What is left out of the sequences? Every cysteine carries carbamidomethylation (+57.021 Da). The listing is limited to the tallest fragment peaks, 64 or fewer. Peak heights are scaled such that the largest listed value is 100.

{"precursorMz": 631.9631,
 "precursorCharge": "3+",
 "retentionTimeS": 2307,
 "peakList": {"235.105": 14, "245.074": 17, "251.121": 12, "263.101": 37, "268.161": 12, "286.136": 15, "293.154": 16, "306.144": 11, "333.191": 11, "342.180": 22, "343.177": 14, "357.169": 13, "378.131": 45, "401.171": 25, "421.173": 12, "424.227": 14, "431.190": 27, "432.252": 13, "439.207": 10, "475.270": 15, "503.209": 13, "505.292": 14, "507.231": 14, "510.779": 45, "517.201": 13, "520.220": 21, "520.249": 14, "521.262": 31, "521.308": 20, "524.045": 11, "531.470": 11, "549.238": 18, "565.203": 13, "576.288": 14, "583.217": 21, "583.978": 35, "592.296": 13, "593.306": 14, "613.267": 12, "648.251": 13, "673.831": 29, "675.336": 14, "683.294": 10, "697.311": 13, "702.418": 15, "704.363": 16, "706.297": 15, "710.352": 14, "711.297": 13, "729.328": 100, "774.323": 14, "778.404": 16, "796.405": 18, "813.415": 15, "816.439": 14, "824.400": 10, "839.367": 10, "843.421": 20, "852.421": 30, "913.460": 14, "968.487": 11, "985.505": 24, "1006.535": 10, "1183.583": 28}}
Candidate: FDDVAYAAGAALWSGDHK
Certainty: 90%
Not ruled out: -
Formula: C86H120N22O27
Precursor mass error: -1.0 ppm
Backbone bonds with an ion: 7 of 17
Protein: 2-hydroxychromene-2-carboxylate isomerase (CCNA_01229, A0A0H3C6V0)
Protein positions: 143-160
Stretches of unproven order: F1-D2, V4-A5, G9-A10, A11-L12, W13-K18
Assignments:
m/z 729.328: y6
m/z 378.131: b3
m/z 263.101: b2
m/z 521.262: y10++
m/z 673.831: y13++
m/z 1183.583: y12
m/z 235.105: a2
m/z 913.460: y8
m/z 711.297: b6
m/z 592.296: y12++
m/z 306.144: internal AYA
m/z 824.400: y7-H2O

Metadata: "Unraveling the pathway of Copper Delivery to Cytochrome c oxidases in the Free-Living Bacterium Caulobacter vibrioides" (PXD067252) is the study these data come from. The sample is from Caulobacter vibrioides NA1000. Sample conditions: strain: NA1000; material: whole cells. Protease: trypsin. Instrument of acquisition: timsTOF Pro.